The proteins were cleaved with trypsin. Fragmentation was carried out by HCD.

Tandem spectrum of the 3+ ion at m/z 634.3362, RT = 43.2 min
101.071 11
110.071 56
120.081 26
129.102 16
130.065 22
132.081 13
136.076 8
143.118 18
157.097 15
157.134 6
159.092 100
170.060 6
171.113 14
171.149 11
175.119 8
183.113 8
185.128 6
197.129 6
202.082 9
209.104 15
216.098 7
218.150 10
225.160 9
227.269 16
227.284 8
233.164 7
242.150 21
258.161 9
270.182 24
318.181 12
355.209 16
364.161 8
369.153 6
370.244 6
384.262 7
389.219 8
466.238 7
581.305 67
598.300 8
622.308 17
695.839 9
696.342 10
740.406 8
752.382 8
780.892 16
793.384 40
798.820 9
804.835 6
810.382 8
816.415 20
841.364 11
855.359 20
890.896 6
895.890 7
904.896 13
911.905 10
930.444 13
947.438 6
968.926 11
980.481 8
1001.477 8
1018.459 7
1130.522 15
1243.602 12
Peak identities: y2 +AK 218.150; y3 +H 355.209; y5 +PE 581.305; y7 +PD 793.384; y8 +H 930.444; y9 +A 1001.477; y10 +E 1130.522; y11 +I 1243.602; y11++ 622.308; y12++ +F 695.839; y13++ +L 752.382; y14++ +G 780.892; y15++ +A 816.415; b2 +VG 157.097; b3 +L 270.182; y4-H2O 466.238; a2 129.102; int GL-CO 143.118; int LA-CO 157.134; int GL 171.113; int LA 185.128; int AH 209.104; int GLA 242.150; int GLF 318.181; int PEH 364.161; int AGLF 389.219; Imm-H 110.071; Imm-F 120.081; y12++ 13C 696.342
Top hit: VGLAGLFIEAHPDPEHAK [99%]
Calculated monoisotopic mass: 1899.9843 Da
Share of listed intensity explained: 55%
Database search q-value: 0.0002
Observed mass: 1899.987 Da
Peptide ends: one end was not made by the enzyme
Order not shown by the fragments: V1-G2, P12-D13, P14-E15, A17-K18